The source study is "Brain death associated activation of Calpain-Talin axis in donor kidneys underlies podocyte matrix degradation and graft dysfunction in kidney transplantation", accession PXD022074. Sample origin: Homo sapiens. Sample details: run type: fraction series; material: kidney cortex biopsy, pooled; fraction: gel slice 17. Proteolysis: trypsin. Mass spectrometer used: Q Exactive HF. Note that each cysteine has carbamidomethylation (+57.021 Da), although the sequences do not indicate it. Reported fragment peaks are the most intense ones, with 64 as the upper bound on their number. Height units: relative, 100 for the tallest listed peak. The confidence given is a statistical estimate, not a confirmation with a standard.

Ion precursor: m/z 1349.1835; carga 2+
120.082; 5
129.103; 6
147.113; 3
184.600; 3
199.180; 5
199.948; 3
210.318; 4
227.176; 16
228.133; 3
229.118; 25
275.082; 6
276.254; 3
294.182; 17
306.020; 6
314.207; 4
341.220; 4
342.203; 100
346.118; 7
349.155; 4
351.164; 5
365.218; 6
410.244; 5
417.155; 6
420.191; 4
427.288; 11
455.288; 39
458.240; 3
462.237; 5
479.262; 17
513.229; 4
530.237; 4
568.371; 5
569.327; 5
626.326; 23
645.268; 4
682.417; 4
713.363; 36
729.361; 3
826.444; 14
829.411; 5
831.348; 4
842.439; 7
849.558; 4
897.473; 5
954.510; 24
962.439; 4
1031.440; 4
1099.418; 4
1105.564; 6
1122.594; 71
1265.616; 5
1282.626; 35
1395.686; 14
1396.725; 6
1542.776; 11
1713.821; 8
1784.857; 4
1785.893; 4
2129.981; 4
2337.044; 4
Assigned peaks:
* 120.082 = immonium F
* 129.103 = y1-H2O
* 147.113 = y1
* 199.180 = internal IL-CO
* 227.176 = internal IL
* 228.133 = internal IN
* 229.118 = b2
* 275.082 = internal NC
* 294.182 = y2
* 314.207 = a3
* 341.220 = internal LIN
* 342.203 = b3
* 346.118 = internal NCA
* 365.218 = y3
* 417.155 = internal NCAA
* 420.191 = internal SFNA
* 427.288 = a4
* 455.288 = b4
* 462.237 = y4-NH3
* 479.262 = y4
* 568.371 = b5
* 626.326 = y5
* 682.417 = b6
* 713.363 = y6
* 826.444 = y7
* 842.439 = b7
* 897.473 = y8
* 954.510 = y9
* 1105.564 = y11-NH3
* 1122.594 = y11
* 1265.616 = y12-NH3
* 1282.626 = y12
* 1542.776 = y14
* 1713.821 = y16
* 1784.857 = y17
* 2129.981 = y20
Leading candidate: IDILINCAAGNFLCPAGALSFNAFK (confidence 0.99)
Mods: only the fixed ones | Molecular formula: C122H189N31O34S2 | Monoisotopic mass: 2696.3455 Da | Precursor mass error: +2.6 ppm | Bond coverage: 20 of 24 | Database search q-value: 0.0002 | Protein match: Peroxisomal 2,4-dienoyl-CoA reductase [(3E)-enoyl-CoA-producing] (DECR2, Q9NUI1) | Taxon: Homo sapiens | Observed mass: 2696.352 Da